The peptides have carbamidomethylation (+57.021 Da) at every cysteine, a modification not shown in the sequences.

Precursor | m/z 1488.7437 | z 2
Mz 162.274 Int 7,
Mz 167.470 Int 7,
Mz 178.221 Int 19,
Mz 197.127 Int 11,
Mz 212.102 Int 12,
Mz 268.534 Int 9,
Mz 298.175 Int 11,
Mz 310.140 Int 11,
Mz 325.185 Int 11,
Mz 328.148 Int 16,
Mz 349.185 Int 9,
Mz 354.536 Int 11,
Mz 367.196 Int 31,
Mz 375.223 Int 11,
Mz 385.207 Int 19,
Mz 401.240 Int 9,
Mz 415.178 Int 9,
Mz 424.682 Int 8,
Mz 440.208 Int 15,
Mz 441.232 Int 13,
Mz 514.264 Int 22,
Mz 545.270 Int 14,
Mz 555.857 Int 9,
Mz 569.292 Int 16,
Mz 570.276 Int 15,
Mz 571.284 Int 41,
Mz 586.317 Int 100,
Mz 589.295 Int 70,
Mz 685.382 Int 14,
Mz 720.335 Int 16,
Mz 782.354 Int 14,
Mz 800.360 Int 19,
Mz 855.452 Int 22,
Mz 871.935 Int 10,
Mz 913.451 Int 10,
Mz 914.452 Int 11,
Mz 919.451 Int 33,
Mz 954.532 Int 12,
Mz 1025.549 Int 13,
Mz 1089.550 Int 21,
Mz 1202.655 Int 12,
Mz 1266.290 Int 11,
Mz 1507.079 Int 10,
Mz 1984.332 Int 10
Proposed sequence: (+26.02)-LGTSFGMPTELETEIAALAVSM(+15.99)VPNIDK
Posterior probability: 40%
Neutral mass: 2975.473 Da
Identified fragments: 375.223 -> y3 | 586.317 -> y5 | 685.382 -> y6 | 919.451 -> y8 | 1089.550 -> y10 | 197.127 -> b2 | 298.175 -> b3 | 385.207 -> b4 | 589.295 -> b6 | 720.335 -> b7 | 569.292 -> y5-NH3 | 855.452 -> y8-CH4SO | 367.196 -> b4-H2O | 514.264 -> b5-H2O | 571.284 -> b6-H2O | 212.102 -> internal-PN | 310.140 -> internal-PTE-H2O | 325.185 -> internal-PNI | 328.148 -> internal-PTE | 441.232 -> internal-PTEL | 570.276 -> internal-PTELE

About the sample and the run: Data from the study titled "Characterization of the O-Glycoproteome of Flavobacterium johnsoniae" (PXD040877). The material is from Flavobacterium johnsoniae UW101. Sample conditions: strain: UW101; material: soluble fraction; extract: SDS-PAGE gel bands, trypsin digest. Proteins were digested with trypsin. Spectra from Orbitrap Fusion Lumos.